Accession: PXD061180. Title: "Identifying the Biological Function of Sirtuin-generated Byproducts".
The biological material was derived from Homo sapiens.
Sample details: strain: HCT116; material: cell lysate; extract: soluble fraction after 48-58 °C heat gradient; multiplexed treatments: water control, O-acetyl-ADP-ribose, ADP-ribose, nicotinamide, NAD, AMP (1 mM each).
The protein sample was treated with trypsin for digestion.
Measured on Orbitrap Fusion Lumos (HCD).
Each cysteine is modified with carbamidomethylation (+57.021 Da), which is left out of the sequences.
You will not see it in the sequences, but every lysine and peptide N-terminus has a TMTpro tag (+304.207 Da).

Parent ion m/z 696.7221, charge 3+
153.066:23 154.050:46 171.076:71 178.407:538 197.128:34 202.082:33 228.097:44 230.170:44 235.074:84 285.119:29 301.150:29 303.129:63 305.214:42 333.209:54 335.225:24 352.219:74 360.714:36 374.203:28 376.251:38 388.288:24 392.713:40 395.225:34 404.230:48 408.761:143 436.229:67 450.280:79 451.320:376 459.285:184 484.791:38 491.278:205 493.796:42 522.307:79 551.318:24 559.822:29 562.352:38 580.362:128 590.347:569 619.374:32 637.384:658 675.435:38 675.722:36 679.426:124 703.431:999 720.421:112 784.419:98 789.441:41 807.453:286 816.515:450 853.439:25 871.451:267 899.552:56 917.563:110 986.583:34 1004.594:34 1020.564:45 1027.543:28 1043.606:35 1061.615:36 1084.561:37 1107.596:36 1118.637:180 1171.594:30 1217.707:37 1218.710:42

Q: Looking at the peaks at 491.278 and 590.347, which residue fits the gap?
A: The gap comes to 99.069. The residue that fits is valine (V), residue mass 99.068.

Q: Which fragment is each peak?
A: 451.320 y1 +K | 580.362 y2 +E | 637.384 y3 +G | 784.419 y4 +M(+15.99) | 392.713 y4++ | 871.451 y5 +S | 436.229 y5++ | 1027.543 y7 +GV | 1084.561 y8 +G | 1171.594 y9 +S | 376.251 b1 +A | 491.278 b2 +D | 590.347 b3 +V | 703.431 b4 +I | 816.515 b5 +I | 917.563 b6 +T | 1004.594 b7 +S | 1061.615 b8 +G | 1118.637 b9 +G | 1217.707 b10 +V | 619.374 y3-H2O | 720.421 y4-CH4SO | 360.714 y4-CH4SO++ | 807.453 y5-CH4SO | 853.439 y5-H2O | 404.230 y5-CH4SO++ | 1020.564 y8-CH4SO | 1107.596 y9-CH4SO | 899.552 b6-H2O | 986.583 b7-H2O | 1043.606 b8-H2O | 562.352 a3 | 675.435 a4 | 202.082 SGG internal | 235.074 SM(+15.99) internal | 301.150 SGGV internal | 303.129 TSGG internal | 305.214 cleaved tag | 1218.710 b10 13C

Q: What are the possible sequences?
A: ADVIITSGGVSM(+15.99)GEK
Conf.: almost certain

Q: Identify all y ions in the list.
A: y1, y2, y3, y4, y5, y7, y8 and y9.

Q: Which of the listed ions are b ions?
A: b1, b2, b3, b4, b5, b6, b7, b8, b9 and b10.

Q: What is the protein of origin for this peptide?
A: Gephyrin (GPHN, Q9NQX3), residues 565 to 579.